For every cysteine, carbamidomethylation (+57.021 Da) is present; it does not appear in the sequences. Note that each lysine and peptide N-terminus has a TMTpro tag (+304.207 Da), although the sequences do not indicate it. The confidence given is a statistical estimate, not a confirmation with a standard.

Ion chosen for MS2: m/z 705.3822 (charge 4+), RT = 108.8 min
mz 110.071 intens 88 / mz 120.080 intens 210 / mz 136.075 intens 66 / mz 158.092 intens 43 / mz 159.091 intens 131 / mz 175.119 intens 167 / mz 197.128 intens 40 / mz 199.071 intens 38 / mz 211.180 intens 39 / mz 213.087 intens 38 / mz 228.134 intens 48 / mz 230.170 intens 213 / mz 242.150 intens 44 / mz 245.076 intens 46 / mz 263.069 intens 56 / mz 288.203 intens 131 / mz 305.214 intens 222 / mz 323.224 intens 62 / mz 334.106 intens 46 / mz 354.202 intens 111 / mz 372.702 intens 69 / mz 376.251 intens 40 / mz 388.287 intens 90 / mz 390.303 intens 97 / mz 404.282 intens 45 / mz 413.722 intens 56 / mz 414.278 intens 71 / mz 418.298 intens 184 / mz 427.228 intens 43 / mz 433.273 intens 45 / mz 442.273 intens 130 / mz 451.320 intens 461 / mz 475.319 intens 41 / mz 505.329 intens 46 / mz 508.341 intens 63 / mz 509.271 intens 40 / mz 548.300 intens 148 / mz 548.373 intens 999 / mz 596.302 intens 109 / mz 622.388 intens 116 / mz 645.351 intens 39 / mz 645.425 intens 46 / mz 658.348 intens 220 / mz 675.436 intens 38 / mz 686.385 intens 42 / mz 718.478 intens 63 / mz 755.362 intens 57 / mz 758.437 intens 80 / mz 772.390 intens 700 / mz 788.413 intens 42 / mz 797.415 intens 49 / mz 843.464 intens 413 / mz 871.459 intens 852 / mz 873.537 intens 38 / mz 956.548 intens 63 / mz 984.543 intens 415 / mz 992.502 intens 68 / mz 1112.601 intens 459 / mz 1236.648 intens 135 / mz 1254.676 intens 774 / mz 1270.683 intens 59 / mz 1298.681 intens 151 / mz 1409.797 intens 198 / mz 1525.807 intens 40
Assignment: HTDNVIQWLNAM(ox)DEIGLPK (confidence 0.99)
Monoisotopic mass: 2817.4980 Da
Explained intensity: 60%
Order taken from the database: T2-D3, L9-N10, A11-I15, G16-L17
Assignments: {"immonium H": 110.071, "immonium W": 159.091, "int LN": 228.134, "int IQ": 242.150, "int DE": 245.076, "int M(ox)D": 263.069, "intact tag": 305.214, "int AM(ox)D": 334.106, "a1": 414.278, "b5-H2O^2": 427.228, "b1": 442.273, "y1": 451.320, "y2": 548.373, "b3": 658.348, "y4": 718.478, "b4-NH3": 755.362, "b4": 772.390, "a5": 843.464, "b5": 871.459, "a6": 956.548, "b6": 984.543, "b7": 1112.601, "a8": 1270.683, "b8": 1298.681, "b10": 1525.807}

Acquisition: Source species: Mus musculus. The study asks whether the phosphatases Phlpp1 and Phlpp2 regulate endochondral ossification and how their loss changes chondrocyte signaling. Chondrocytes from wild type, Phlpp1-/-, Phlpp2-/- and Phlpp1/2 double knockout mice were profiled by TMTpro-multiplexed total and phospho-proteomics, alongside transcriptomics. Digest: trypsin. Which instrument? Orbitrap Fusion Lumos.